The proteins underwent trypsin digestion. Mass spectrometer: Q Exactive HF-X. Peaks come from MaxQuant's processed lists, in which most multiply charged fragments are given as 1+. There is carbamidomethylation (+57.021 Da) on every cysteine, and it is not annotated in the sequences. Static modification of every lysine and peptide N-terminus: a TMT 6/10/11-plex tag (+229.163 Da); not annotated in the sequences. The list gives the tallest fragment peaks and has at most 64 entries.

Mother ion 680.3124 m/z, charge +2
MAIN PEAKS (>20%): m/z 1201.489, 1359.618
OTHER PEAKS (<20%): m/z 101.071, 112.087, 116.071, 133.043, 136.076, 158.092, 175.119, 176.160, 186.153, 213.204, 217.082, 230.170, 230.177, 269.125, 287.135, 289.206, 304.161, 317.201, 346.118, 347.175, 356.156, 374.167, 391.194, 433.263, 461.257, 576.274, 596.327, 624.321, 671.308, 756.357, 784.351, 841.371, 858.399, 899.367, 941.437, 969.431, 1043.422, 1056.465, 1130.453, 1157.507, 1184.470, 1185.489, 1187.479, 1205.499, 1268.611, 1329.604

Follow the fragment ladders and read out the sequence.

The precursor, m/z 680.3124 with charge state 2+, has neutral mass 1358.610 Da.

y ladder as read from the C-terminus, with water plus a proton (19.018) as the base:
y1 175.119: +156.101 = R
y2 304.161: +129.042 = E
y3 391.194: +87.033 = S
y5 576.274: +185.080 = possibly A + N, or G + Q
y7 899.367: +323.093 = possibly C(+57.02) + Y
y9 1043.422: +144.055 = possibly G + S
Step from the last y ion to MH+: 316.20 = S with the terminal +229.16

The b ions, taken from the N-terminus, build up from a proton (1.007):
b1 317.201: +316.194 = S with the terminal +229.16
b3 461.257: +144.056 = possibly G + S
b4 624.321: +163.064 = Y
b5 784.351: +160.030 = C(+57.02)
b6 841.371: +57.020 = G
b7 969.431: +128.060 = Q
b8 1056.465: +87.034 = S
Step from the last b ion to MH+ less water: 285.14 = possibly E + R, or V + W

Sequence with mass gaps: S<144.056>YCGQSER.

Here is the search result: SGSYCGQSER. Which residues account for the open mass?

GS accounts for the 144.056 gap (calc. 144.053).
Peptide mass: 1358.609 Da (calculated).

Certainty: 0.99
Peak labels: 175.119: y1, 304.161: y2, 391.194: y3, 576.274: y5, 899.367: y7, 1043.422: y9, 317.201: b1, 461.257: b3, 624.321: b4, 784.351: b5, 841.371: b6, 969.431: b7, 1056.465: b8, 158.092: y1-17, 287.135: y2-17, 374.167: y3-17, 289.206: a1, 433.263: a3, 596.327: a4, 756.357: a5, 941.437: a7, 671.308: prec-18(2+), 1359.618: prec, 346.118: internal-CGQ, 101.071: imm. Q, 112.087: imm. R-17, 133.043: imm. C(cam), 136.076: imm. Y, 230.170: whole tag